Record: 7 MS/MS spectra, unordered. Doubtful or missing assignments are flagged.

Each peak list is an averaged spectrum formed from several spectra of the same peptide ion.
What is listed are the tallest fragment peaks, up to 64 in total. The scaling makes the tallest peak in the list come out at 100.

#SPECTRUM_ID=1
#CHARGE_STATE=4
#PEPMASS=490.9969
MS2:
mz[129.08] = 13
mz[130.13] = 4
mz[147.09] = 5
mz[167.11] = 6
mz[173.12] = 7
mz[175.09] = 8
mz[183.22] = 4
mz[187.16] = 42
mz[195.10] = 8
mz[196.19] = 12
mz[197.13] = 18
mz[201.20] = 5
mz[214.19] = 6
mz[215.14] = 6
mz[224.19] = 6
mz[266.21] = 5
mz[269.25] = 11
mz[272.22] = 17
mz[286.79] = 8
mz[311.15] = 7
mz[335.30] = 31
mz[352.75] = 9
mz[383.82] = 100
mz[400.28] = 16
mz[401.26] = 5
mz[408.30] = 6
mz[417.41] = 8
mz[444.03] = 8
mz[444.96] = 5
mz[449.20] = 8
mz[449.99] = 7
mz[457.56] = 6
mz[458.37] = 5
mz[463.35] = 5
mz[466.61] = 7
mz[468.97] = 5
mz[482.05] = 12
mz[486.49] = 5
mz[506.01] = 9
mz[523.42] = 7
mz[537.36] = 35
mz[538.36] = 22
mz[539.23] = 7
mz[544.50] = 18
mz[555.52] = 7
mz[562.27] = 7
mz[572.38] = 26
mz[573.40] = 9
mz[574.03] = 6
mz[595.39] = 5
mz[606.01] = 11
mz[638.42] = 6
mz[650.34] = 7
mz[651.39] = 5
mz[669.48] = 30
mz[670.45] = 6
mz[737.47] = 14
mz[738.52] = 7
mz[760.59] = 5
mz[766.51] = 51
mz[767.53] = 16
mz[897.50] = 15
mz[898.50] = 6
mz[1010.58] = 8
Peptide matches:
1. QLAQ[Deamidated]DGHTVIC[Carbamidomethyl]SIHQPR: favoured
2. Q[Deamidated]LAQDGHTVIC[Carbamidomethyl]SIHQPR: outside chance
Fragment ions (top candidate):
* 175.09 = y(1) +R
* 272.22 = y(2) +P
* 400.28 = y(3) +Q
* 537.36 = y(4) +H
* 269.25 = y(4)(2+)
* 650.34 = y(5) +I
* 737.47 = y(6) +S
* 897.50 = y(7) +C[Carbamidomethyl]
* 1010.58 = y(8) +I
* 506.01 = y(8)(2+)
* 555.52 = y(9)(2+) +V
* 606.01 = y(10)(2+) +T
* 760.59 = y(13)(2+) +DGH
* 224.19 = b(2)-H2O
* 214.19 = a(2)
* 401.26 = y(3) isotope
* 738.52 = y(6) isotope
* 898.50 = y(7) isotope

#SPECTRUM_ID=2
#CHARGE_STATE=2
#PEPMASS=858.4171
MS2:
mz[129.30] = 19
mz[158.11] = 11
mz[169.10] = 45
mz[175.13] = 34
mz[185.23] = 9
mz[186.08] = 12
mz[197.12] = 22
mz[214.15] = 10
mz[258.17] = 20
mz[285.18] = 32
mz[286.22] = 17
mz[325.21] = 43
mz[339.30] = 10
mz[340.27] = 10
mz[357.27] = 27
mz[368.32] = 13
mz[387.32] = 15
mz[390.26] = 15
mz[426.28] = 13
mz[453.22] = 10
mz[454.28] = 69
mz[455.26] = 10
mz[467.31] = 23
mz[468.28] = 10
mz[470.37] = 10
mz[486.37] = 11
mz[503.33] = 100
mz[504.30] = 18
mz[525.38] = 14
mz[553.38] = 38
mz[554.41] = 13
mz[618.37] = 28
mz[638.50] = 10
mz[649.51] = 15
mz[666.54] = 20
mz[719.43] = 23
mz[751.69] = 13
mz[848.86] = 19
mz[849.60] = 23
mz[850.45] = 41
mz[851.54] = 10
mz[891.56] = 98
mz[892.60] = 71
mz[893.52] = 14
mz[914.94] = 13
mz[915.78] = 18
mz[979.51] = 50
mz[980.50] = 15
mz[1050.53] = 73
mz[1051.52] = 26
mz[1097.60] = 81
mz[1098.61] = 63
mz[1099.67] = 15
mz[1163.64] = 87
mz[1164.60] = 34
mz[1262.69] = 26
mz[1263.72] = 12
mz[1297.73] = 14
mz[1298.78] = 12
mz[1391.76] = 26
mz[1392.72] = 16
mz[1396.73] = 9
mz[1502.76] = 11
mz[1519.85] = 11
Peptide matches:
1. PVQEVLAEMTN[Deamidated]GGVDR: secure
Fragment ions:
* 175.13 = y(1) +R
* 503.33 = y(5)
* 618.37 = y(6) +N[Deamidated]
* 850.45 = y(8) +MT
* 979.51 = y(9) +E
* 1050.53 = y(10) +A
* 1163.64 = y(11) +L
* 1262.69 = y(12) +V
* 1391.76 = y(13) +E
* 1519.85 = y(14) +Q
* 197.12 = b(2) +PV
* 325.21 = b(3) +Q
* 454.28 = b(4) +E
* 553.38 = b(5) +V
* 666.54 = b(6) +L
* 158.11 = y(1)-NH3
* 486.37 = y(5)-NH3
* 1502.76 = y(14)-NH3
* 649.51 = b(6)-NH3
* 169.10 = a(2)
* 426.28 = a(4)
* 525.38 = a(5)
* 638.50 = a(6)
* 719.43 = y(7) or b(7)-H2O
* 849.60 = p-H2O(2+)
* 455.26 = b(4) isotope
* 504.30 = y(5) isotope
* 554.41 = b(5) isotope
* 851.54 = y(8) isotope
* 1051.52 = y(10) isotope
* 1164.60 = y(11) isotope
* 1263.72 = y(12) isotope
* 1392.72 = y(13) isotope

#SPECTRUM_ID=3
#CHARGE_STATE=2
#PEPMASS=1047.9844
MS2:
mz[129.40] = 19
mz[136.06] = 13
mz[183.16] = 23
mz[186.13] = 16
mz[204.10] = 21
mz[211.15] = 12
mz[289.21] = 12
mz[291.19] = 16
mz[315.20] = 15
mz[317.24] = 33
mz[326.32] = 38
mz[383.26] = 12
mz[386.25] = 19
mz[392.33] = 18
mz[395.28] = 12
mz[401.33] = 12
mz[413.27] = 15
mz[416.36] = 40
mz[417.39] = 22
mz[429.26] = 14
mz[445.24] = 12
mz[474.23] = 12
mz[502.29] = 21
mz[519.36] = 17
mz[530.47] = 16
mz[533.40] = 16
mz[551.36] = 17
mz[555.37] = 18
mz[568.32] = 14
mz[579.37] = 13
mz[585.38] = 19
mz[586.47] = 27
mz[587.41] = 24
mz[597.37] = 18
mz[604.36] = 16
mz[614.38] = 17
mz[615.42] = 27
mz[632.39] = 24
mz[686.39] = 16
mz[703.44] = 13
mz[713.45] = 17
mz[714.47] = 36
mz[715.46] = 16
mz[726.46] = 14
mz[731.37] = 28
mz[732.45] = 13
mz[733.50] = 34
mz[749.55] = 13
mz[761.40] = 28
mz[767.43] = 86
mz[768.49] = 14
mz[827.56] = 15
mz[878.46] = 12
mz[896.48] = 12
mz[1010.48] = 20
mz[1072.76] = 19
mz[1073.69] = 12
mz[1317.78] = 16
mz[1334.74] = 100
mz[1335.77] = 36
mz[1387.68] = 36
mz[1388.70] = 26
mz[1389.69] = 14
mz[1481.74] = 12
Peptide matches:
1. PLDSSNFPNLNEPDYTSGK: secure
Fragment ions:
* 204.10 = y(2) +GK
* 291.19 = y(3) +S
* 392.33 = y(4) +T
* 555.37 = y(5) +Y
* 767.43 = y(7) +PD
* 896.48 = y(8) +E
* 1010.48 = y(9) +N
* 1334.74 = y(12) +PNL
* 1481.74 = y(13) +F
* 211.15 = b(2) +PL
* 326.32 = b(3) +D
* 413.27 = b(4) +S
* 614.38 = b(6) +SN
* 761.40 = b(7) +F
* 186.13 = y(2)-H2O
* 878.46 = y(8)-H2O
* 395.28 = b(4)-H2O
* 597.37 = b(6)-NH3
* 183.16 = a(2)
* 733.50 = a(7)
* 136.06 = imm Y
* 768.49 = y(7) isotope
* 1335.77 = y(12) isotope

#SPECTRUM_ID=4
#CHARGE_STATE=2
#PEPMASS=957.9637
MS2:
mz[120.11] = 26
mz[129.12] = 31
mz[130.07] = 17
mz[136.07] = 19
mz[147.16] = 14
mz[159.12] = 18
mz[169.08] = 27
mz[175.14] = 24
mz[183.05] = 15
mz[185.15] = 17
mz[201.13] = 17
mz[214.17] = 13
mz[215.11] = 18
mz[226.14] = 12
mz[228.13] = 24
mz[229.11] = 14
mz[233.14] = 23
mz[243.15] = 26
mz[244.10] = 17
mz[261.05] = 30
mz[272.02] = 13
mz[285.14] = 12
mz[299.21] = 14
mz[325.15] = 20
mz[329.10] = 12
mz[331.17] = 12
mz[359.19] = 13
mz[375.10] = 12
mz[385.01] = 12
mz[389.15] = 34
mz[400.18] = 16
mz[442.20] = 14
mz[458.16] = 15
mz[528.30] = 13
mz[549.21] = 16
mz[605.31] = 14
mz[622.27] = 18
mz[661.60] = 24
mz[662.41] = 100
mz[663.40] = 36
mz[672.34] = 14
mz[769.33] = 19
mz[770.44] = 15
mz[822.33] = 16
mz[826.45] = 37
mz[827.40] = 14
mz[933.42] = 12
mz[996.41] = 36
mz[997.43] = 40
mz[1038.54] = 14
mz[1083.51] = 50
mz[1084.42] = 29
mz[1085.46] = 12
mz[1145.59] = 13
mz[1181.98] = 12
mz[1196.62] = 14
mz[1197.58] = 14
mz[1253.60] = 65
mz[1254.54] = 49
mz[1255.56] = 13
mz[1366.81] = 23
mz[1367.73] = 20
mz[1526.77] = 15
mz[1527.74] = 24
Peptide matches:
1. M[Oxidation]LQC[Carbamidomethyl]LGLSGLGFGGGFER: secure
Fragment ions:
* 175.14 = y(1) +R
* 622.27 = y(6)
* 769.33 = y(7) +F
* 826.45 = y(8) +G
* 996.41 = y(10) +GL
* 1083.51 = y(11) +S
* 1196.62 = y(12) +L
* 1253.60 = y(13) +G
* 1366.81 = y(14) +L
* 1526.77 = y(15) +C[Carbamidomethyl]
* 261.05 = b(2) +M[Oxidation]L
* 389.15 = b(3) +Q
* 549.21 = b(4) +C[Carbamidomethyl]
* 662.41 = b(5) +L
* 605.31 = y(6)-NH3
* 243.15 = b(2)-H2O
* 233.14 = a(2)
* 663.40 = b(5) isotope
* 827.40 = y(8) isotope
* 1084.42 = y(11) isotope
* 1254.54 = y(13) isotope
* 1367.73 = y(14) isotope

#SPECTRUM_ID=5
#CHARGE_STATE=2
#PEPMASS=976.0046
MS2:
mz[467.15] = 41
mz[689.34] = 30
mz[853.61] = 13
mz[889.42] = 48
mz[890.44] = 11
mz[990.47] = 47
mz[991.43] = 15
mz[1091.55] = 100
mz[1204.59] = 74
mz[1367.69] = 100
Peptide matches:
1. QVQEVYLTTSLDQEGIK: probable
Fragment ions:
* 689.34 = y(6)
* 889.42 = y(8) +SL
* 990.47 = y(9) +T
* 1091.55 = y(10) +T
* 1204.59 = y(11) +L
* 1367.69 = y(12) +Y
* 853.61 = y(15)-H2O(2+)
* 467.15 = b(4)-H2O
* 890.44 = y(8) isotope
* 991.43 = y(9) isotope

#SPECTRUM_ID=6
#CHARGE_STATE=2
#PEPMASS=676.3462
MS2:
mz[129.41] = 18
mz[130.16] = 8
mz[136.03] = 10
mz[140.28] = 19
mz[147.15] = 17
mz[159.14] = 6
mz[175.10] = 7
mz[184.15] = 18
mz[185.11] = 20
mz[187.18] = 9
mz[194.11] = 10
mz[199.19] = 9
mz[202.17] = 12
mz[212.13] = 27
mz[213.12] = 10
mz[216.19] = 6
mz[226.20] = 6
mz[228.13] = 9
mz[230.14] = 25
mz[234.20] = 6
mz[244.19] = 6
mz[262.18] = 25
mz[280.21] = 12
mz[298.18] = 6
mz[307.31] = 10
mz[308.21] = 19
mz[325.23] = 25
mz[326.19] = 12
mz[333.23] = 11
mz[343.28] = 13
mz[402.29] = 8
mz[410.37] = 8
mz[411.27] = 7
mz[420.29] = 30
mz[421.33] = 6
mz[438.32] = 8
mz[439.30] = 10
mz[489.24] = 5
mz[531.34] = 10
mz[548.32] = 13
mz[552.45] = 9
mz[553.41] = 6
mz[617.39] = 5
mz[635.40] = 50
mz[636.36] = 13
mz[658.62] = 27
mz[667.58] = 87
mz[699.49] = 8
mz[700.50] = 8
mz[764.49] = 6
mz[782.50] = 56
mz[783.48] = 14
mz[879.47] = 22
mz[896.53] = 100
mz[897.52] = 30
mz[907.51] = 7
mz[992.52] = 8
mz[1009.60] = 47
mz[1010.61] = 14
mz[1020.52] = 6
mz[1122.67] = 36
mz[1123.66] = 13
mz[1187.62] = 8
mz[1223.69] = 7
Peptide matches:
1. QTLLNFSQSADK: secure
Fragment ions:
* 147.15 = y(1) +K
* 262.18 = y(2) +D
* 333.23 = y(3) +A
* 420.29 = y(4) +S
* 548.32 = y(5) +Q
* 635.40 = y(6) +S
* 782.50 = y(7) +F
* 896.53 = y(8) +N
* 1009.60 = y(9) +L
* 1122.67 = y(10) +L
* 1223.69 = y(11) +T
* 230.14 = b(2) +QT
* 343.28 = b(3) +L
* 130.16 = y(1)-NH3
* 244.19 = y(2)-H2O
* 402.29 = y(4)-H2O
* 531.34 = y(5)-NH3
* 617.39 = y(6)-H2O
* 764.49 = y(7)-H2O
* 879.47 = y(8)-NH3
* 992.52 = y(9)-NH3
* 212.13 = b(2)-H2O
* 325.23 = b(3)-H2O
* 438.32 = b(4)-H2O
* 439.30 = b(4)-NH3
* 552.45 = b(5)-H2O
* 699.49 = b(6)-H2O
* 700.50 = b(6)-NH3
* 1187.62 = b(11)-H2O
* 202.17 = a(2)
* 667.58 = p-H2O(2+)
* 421.33 = y(4) isotope
* 636.36 = y(6) isotope
* 783.48 = y(7) isotope
* 897.52 = y(8) isotope
* 1010.61 = y(9) isotope
* 1123.66 = y(10) isotope

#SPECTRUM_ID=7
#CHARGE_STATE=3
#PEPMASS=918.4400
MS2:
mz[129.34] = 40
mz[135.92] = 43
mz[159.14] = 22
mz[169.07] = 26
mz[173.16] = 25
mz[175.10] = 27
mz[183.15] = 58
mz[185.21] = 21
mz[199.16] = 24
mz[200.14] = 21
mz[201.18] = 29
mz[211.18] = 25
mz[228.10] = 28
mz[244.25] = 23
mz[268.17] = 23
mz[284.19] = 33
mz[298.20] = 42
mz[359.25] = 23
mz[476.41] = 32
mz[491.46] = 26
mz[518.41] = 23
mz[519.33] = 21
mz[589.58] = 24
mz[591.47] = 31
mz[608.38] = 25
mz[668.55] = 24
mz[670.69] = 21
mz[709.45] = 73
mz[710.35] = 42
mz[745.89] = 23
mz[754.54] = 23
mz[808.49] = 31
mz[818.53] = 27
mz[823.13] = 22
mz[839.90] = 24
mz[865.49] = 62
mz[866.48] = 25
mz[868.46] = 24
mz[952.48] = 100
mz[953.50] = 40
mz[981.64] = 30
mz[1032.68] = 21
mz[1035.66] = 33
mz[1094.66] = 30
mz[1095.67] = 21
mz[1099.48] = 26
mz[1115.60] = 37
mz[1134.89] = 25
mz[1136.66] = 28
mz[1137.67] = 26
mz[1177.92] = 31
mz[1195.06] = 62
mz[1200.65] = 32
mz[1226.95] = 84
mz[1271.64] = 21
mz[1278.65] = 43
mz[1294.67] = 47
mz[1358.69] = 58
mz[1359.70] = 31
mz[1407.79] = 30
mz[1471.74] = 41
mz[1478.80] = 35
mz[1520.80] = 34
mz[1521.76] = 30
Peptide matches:
1. LSTPSFGDLNHLISATM[Oxidation]SGVTC[Carbamidomethyl]C[Carbamidomethyl]LR: secure
Fragment ions:
* 175.10 = y(1) +R
* 608.38 = y(4) +C[Carbamidomethyl]C[Carbamidomethyl]L
* 709.45 = y(5) +T
* 808.49 = y(6) +V
* 865.49 = y(7) +G
* 952.48 = y(8) +S
* 1099.48 = y(9) +M[Oxidation]
* 1200.65 = y(10) +T
* 1271.64 = y(11) +A
* 1358.69 = y(12) +S
* 1471.74 = y(13) +I
* 1134.89 = y(20)(2+)
* 1177.92 = y(21)(2+) +S
* 1226.95 = y(22)(2+) +P
* 818.53 = y(22)(3+)
* 201.18 = b(2) +LS
* 173.16 = a(2)
* 1032.68 = b(10) or y(18)(2+)
* 710.35 = y(5) isotope
* 866.48 = y(7) isotope
* 953.50 = y(8) isotope
* 1359.70 = y(12) isotope

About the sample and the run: This one is from Zea mays. Method used for fragmentation: HCD. Fragment tolerance: 0.5 m/z.